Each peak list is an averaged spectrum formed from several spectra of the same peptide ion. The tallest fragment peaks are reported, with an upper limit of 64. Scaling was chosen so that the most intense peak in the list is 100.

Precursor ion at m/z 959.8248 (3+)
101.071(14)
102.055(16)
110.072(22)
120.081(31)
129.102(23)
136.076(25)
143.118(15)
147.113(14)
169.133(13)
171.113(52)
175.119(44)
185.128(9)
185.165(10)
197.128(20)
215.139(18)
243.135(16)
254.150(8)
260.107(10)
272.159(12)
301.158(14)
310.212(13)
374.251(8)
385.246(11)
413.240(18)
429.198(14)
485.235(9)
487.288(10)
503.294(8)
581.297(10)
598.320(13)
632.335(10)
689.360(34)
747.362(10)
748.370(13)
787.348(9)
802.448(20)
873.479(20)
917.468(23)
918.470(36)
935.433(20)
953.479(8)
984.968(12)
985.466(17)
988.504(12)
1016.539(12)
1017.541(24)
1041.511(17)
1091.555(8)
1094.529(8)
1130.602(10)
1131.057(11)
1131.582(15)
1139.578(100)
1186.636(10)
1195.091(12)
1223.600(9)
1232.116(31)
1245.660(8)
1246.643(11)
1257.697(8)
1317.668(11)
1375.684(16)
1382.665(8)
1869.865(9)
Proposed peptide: LGELGQPVLVHCENALICDALGEEAKR
Confidence: 99%
PTMs: none
Elemental formula: C123H205N35O40S2
Bond coverage: 12 of 26
Order taken from the database: L1-G2, E3-L4, G5-Q6, P7-A15, L16-C18, A25-K26
Identified fragments:
175.119 → y_1
374.251 → y_3
503.294 → y_4
632.335 → y_5
689.360 → y_6
802.448 → y_7
873.479 → y_8
988.504 → y_9
1317.668 → y_12
171.113 → b_2
413.240 → b_4
598.320 → b_6
1131.582 → y_21-H2O^2
581.297 → b_6-NH3
143.118 → a_2
272.159 → a_3
385.246 → a_4
310.212 → PVL internal
429.198 → LGEE internal
101.071 → immonium Q
102.055 → immonium E
110.072 → immonium H

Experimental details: In terms of species, the sample is from Escherichia coli. Tandem mass spectra were obtained by HCD.